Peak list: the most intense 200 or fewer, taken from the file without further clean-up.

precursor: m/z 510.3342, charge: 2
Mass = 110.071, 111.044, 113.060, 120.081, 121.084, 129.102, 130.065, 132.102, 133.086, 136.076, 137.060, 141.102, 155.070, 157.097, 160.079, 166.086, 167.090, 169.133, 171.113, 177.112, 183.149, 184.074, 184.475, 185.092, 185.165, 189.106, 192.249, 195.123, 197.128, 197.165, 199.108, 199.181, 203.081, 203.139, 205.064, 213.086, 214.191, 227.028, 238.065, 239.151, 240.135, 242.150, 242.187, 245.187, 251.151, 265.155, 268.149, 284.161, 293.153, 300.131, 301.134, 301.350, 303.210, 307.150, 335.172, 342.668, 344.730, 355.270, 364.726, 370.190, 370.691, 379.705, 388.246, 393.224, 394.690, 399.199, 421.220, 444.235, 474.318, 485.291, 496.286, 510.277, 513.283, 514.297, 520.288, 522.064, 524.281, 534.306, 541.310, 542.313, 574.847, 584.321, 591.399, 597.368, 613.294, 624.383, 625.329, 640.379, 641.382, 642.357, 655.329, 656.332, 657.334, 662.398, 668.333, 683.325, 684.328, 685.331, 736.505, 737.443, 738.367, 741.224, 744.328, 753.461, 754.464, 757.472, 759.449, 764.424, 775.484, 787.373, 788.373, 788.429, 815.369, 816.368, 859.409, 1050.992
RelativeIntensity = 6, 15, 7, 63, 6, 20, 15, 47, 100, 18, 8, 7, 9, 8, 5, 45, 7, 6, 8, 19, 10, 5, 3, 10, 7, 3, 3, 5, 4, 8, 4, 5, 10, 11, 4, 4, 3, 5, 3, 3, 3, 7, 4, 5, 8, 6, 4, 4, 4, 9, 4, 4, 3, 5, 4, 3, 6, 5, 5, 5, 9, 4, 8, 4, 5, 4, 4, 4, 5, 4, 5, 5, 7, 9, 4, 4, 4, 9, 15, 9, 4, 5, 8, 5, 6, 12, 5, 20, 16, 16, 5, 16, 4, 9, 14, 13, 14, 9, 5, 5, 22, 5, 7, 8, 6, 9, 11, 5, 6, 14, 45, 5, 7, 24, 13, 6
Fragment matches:
y1 +L	132.102
y2 +L	245.187
y6	736.505
b2 +SP	185.092
b3 +V	284.161
b4 +H	421.220
b5 +L	534.306
b6 +K	662.398
b7 +I	775.484
b7²⁺	388.246
b7-H2O	757.472
a2	157.097
a4	393.224
Imm-H	110.071
Possible sequences:
1. SPVHLKILL	0.90
Modified residues: none
Calculated monoisotopic mass: 1018.6539 Da
Precursor mass error: -0.1 ppm
Intensity explained: 12%
Bond coverage: 7 of 8
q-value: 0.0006
Observed mass: 1018.654 Da
Order not fixed by the main ion series: S1-P2

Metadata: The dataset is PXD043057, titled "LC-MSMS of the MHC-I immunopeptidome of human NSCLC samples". Organism: Homo sapiens. Experimental condition: material: lung tumor tissue; clinical group: non-small cell lung carcinoma; extract: MHC class I immunoprecipitation (W6/32), eluted peptides. Keep in mind that nobody digested this sample with a protease before measuring it. The measurements were made on orbitrap.